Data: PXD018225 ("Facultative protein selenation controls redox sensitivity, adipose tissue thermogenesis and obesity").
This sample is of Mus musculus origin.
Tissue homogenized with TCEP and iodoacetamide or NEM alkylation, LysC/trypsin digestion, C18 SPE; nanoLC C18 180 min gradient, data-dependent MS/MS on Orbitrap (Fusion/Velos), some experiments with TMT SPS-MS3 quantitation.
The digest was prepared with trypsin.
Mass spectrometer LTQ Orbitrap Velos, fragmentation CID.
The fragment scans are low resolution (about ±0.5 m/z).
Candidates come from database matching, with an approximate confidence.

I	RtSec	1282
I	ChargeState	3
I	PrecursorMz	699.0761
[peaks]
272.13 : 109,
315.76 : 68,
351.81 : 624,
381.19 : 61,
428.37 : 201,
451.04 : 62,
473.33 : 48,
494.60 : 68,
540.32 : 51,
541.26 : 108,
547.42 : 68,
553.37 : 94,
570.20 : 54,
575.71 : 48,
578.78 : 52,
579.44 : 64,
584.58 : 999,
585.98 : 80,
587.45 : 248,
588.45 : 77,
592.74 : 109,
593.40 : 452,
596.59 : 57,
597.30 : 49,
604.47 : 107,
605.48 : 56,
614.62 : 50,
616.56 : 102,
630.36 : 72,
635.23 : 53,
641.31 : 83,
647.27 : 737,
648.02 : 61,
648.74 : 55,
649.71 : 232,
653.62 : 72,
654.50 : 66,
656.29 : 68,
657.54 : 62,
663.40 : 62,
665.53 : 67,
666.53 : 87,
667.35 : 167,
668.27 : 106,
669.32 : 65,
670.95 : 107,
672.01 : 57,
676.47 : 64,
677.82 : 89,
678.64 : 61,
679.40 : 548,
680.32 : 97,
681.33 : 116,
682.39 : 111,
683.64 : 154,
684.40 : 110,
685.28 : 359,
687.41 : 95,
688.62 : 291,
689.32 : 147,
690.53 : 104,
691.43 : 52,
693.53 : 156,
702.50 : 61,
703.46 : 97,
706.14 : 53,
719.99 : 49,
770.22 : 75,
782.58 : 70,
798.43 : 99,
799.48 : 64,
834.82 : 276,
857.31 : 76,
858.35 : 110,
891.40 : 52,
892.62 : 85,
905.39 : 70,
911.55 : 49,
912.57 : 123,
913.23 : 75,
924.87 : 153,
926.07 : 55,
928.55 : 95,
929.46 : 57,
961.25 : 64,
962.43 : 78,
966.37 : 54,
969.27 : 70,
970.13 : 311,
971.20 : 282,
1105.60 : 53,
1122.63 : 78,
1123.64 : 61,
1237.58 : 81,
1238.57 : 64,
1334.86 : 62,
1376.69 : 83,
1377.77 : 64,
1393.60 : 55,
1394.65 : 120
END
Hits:
1) [TMT6plex]-K[TMT6plex]DPEGAQILQERPR [confident]
PTMs: a TMT 6/10/11-plex tag on the N-terminus and a TMT 6/10/11-plex tag on K1
Chemical formula: C85[13C]8H157N25[15N]2O27
Calculated monoisotopic mass: 2094.1951 Da
Precursor error: +5.4 ppm
Intensity explained: 33%
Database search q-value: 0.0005
From protein: Ubiquinone biosynthesis protein COQ4 homolog, mitochondrial (Coq4, Q8BGB8)
Organism: Mus musculus
Observed mass: 2094.206 Da
Order not fixed by the main ion series: P3-E4, G5-Q7, Q10-E11
Fragment assignments: y2 at 272.13 | b2²⁺ at 351.81 | y3 at 428.37 | y4-NH3 at 540.32 | y10²⁺ at 584.58 | b1 at 587.45 | b1 isotope at 588.45 | b7²⁺ at 592.74 | b8²⁺ at 649.71 | y5-H2O at 667.35 | y5 at 685.28 | b2 at 702.50 | b9²⁺ at 706.14 | y6 at 798.43 | b11²⁺ at 834.82 | b12²⁺ at 912.57 | b4 at 928.55 | b4 isotope at 929.46 | b13²⁺ at 961.25 | y12-NH3 at 1376.69 | y12-NH3 isotope at 1377.77